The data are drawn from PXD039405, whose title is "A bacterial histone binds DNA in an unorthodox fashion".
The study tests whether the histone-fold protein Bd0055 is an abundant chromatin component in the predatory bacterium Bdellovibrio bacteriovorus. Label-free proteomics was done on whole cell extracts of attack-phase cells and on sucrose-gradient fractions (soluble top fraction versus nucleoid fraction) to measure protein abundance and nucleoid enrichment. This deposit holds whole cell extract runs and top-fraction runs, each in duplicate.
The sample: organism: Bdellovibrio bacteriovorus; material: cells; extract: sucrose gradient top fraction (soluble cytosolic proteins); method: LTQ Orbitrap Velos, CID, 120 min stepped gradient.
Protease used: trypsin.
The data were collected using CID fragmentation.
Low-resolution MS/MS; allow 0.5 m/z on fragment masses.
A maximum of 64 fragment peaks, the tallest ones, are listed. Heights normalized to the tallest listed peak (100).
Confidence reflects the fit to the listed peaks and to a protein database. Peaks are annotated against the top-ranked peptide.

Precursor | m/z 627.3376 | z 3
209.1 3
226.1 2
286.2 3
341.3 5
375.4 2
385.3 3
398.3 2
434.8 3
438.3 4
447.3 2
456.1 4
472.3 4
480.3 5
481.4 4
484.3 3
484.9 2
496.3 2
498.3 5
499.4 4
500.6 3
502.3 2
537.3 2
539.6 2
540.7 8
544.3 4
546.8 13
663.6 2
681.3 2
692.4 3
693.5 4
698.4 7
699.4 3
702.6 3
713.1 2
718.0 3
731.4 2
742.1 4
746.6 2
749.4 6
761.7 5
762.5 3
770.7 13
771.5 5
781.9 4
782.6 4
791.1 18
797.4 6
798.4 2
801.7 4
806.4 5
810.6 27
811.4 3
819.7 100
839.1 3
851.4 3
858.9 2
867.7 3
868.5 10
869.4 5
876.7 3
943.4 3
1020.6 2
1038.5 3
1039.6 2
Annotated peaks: 341.3 is y3 +HGK; 456.1 is y4 +D; 749.4 is y6 +H[+57.0215]V; 806.4 is y7 +G; 1020.6 is y9 +TI; 702.6 is y13²⁺; 819.7 is y15²⁺ +PH; 546.8 is y15³⁺; 770.7 is b14²⁺; 810.6 is y15-H2O²⁺
Putative peptide: NKPHVNIGTIGH[+57.0215]VDHGK, tentative, 50% / NKPHVNIGTIGHVDH[+57.0215]GK, speculative, 10%
These differ only in where the modification sits.
Neutral mass: 1878.991 Da